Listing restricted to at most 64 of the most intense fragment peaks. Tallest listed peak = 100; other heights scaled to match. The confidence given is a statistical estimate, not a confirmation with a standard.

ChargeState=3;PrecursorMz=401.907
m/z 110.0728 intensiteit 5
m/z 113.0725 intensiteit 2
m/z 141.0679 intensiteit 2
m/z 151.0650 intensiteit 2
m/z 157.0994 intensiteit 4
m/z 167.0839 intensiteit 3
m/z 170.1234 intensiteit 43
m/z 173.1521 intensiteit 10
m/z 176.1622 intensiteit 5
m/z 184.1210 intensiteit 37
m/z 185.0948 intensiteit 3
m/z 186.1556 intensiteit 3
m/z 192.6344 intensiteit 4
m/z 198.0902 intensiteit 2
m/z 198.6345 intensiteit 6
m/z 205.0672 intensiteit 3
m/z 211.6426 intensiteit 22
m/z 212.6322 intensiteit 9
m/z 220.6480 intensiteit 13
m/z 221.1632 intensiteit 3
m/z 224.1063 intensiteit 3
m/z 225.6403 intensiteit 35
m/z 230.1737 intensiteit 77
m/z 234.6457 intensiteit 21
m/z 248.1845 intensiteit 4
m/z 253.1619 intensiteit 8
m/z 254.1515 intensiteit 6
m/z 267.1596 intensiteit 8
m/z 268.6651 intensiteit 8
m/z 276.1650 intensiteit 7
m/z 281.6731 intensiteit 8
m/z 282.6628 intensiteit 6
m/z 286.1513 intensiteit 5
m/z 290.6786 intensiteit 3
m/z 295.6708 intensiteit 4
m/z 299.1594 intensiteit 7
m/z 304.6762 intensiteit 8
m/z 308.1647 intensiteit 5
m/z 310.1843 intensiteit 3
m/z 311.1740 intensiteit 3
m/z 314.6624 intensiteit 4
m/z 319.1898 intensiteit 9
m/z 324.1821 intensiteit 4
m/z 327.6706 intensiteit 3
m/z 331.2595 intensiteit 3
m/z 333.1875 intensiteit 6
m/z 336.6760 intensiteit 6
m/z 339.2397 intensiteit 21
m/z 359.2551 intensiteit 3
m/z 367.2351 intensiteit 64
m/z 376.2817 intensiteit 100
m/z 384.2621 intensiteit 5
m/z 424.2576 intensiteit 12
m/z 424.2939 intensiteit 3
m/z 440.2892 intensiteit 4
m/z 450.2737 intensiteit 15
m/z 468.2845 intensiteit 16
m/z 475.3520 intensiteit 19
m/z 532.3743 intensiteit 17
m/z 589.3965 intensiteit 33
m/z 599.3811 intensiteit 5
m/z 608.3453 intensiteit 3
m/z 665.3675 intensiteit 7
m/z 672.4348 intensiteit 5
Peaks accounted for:
376.2817,y(1)
475.3520,y(2)
532.3743,y(3)
589.3965,y(4)
367.2351,b(1)
184.1210,b(1)++
468.2845,b(2)
234.6457,b(2)++
308.1647,b(3)++
336.6760,b(4)++
359.2551,y(1)-NH3
672.4348,y(5)-CH4SO
450.2737,b(2)-H2O
225.6403,b(2)-H2O++
299.1594,b(3)-H2O++
608.3453,b(4)-CH4SO
327.6706,b(4)-H2O++
665.3675,b(5)-CH4SO
339.2397,a(1)
440.2892,a(2)
157.0994,internal GV
205.0672,internal M(ox)G
110.0728,imm H
230.1737,cleaved tag
Peptide: (tmt)-HTM(ox)GGVK(tmt) 99%
Modifications: a TMT 6/10/11-plex tag on the N-terminus, oxidation on M3 and a TMT 6/10/11-plex tag on K7
Calculated mass: 1202.6847 Da
Share of listed intensity explained: 65%
Cleavages seen: 6 of 6
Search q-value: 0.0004
From protein: Urocanate reductase (Dhaf_4309, B8FUP4)
Protein positions: 421-427
Neutral mass: 1202.699 Da
Specificity: one end was not made by the enzyme

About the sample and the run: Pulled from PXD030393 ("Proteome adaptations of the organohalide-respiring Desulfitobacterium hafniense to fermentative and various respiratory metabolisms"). The origin of the sample is Desulfitobacterium hafniense DCB-2. Experimental condition: strain: DCB-2; material: cells; extract: OFF-Gel peptide fraction; fraction: 12. Cleavage enzyme: trypsin. Fragment spectra were generated by HCD and measured on Orbitrap Fusion Lumos.